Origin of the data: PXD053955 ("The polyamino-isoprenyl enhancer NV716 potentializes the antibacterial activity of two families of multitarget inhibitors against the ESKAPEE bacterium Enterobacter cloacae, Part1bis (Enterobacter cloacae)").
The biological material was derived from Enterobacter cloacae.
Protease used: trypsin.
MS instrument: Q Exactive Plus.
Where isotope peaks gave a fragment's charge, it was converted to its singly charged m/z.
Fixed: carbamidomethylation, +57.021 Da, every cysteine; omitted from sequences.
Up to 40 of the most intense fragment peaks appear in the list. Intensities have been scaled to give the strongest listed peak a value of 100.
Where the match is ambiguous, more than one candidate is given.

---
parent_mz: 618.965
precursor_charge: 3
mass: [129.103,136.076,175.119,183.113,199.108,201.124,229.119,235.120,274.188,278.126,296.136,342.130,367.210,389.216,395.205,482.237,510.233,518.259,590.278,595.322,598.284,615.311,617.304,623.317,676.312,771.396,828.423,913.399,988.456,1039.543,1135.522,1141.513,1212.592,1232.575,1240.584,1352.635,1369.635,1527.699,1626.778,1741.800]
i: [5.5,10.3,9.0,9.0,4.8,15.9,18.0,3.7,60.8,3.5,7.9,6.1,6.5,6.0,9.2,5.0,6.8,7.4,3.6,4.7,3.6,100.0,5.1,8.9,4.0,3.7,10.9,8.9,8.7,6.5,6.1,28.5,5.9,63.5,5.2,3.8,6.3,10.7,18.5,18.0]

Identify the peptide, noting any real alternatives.
- LDVSAHPFCGGVPEDVR | 99%

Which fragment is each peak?
175.119 y1, 274.188 y2, 389.216 y3, 518.259 y4, 615.311 y5, 771.396 y7, 828.423 y8, 988.456 y9, 1135.522 y10, 1232.575 y11, 1369.635 y12, 1527.699 y14, 1626.778 y15, 1741.800 y16, 229.119 b2, 623.317 b6, 1141.513 b11, 1240.584 b12, 598.284 y5-NH3, 676.312 y12-H2O^2+, 201.124 a2, 595.322 a6, 1212.592 a12, 235.120 int. HP, 278.126 int. SAH-H2O, 296.136 int. SAH, 342.130 int. PED, 395.205 int. VSAH

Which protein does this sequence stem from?
Metal-dependent carboxypeptidase (DN595_03895, A0AB37VMS7), residues 229 to 245 (shared; other genes: 12).

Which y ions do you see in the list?
y1, y2, y3, y4, y5, y7, y8, y9, y10, y11, y12, y14, y15 and y16.